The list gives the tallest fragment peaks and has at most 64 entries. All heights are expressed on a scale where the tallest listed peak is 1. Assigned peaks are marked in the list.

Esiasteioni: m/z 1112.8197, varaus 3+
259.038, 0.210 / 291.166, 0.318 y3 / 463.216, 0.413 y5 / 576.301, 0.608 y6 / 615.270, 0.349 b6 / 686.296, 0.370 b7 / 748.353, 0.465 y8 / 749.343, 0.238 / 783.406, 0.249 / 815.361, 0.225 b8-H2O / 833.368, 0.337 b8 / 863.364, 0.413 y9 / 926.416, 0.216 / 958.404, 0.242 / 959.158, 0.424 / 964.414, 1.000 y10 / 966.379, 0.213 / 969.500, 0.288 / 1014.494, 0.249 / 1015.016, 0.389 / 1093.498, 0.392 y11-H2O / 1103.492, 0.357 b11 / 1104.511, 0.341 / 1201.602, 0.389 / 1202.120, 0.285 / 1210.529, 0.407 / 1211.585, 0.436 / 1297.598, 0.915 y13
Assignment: SLDPSDAFNGVDC[Carbamidomethyl]NSLSFLSVFTDGDLGDSGK
Match probability: 90%
Modified residues: carbamidomethylation on C13
Elemental formula: C142H214N36O55S
Calculated monoisotopic mass: 3335.4776 Da
Precursor mass error: -12.1 ppm
Cleavages seen: 11 of 31
Observed mass: 3335.437 Da
Residues the ladder does not order: S1-D6, N9-V11, D12-L19, S20-F22, G25-D26, G28-D29, S30-K32

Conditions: Organism: Cricetulus griseus. Sample conditions: strain: CHO-K1 (monoclonal antibody producing); material: cells; medium: SFM-II; treatment: temperature shift to 31 °C. Digestion: trypsin. Tandem mass spectra were obtained on Orbitrap Eclipse by means of HCD fragmentation.